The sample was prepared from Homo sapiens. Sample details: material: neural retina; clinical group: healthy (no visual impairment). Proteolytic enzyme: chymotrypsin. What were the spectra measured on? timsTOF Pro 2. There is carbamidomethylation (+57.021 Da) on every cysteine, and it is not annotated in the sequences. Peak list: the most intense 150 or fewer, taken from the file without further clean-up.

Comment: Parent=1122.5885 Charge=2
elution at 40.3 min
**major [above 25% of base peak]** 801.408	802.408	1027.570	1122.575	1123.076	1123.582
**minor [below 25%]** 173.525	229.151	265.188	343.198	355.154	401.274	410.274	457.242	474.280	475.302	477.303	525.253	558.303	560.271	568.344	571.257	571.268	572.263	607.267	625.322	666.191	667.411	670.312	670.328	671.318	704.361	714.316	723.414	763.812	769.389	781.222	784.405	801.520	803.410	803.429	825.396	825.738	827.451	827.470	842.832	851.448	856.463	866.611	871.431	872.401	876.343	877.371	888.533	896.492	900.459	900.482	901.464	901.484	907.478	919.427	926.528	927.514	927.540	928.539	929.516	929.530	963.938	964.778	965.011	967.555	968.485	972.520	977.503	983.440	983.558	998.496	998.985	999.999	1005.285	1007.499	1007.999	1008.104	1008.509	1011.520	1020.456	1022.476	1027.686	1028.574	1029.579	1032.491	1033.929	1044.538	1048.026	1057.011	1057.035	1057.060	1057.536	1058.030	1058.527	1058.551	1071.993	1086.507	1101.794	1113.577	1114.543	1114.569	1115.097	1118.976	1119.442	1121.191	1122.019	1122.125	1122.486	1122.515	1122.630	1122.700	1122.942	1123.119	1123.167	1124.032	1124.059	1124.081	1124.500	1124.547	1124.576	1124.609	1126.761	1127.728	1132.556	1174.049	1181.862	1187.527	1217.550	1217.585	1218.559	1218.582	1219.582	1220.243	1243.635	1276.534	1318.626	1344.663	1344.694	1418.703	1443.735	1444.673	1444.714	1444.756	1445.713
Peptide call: LSDLERLVTPGYVPTEQDVL (prob. 90%)
Mods: none
Elemental formula: C100H162N24O34
Monoisotopic mass: 2243.1685 Da
Precursor mass error: -2.7 ppm
Bond coverage: 10 of 19
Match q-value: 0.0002
Measured neutral mass: 2243.162 Da
Interpreted peaks: y6 at 704.36 | y7 at 801.41 | y8 at 900.46 | y11 at 1217.59 | y12 at 1318.63 | y17(2+) at 965.01 | b7 at 827.47 | b8 at 926.53 | b9 at 1027.57 | b10 at 1124.61 | b12 at 1344.69 | b13 at 1443.74 | b18(2+) at 1007.50 | b19(2+) at 1057.04 | y4-NH3 at 457.24 | y19-NH3(2+) at 1057.54 | b18-H2O(2+) at 998.50 | b18-NH3(2+) at 998.99 | b19-H2O(2+) at 1048.03 | parent-H2O(2+) at 1113.58 | parent(2+) at 1122.58 | y7 iso1 at 802.41 | y7 iso2 at 803.41 | b8 iso1 at 927.54 | b8 iso2 at 928.54 | b8 iso3 at 929.53 | b18(2+) iso1 at 1008.00 | b18(2+) iso2 at 1008.51 | b9 iso1 at 1028.57 | b9 iso2 at 1029.58 | y19-NH3(2+) iso1 at 1058.03 | y19-NH3(2+) iso2 at 1058.53 | y11 iso1 at 1218.58 | y11 iso2 at 1219.58 | b13 iso1 at 1444.71 | b13 iso1 at 1444.76 | b13 iso2 at 1445.71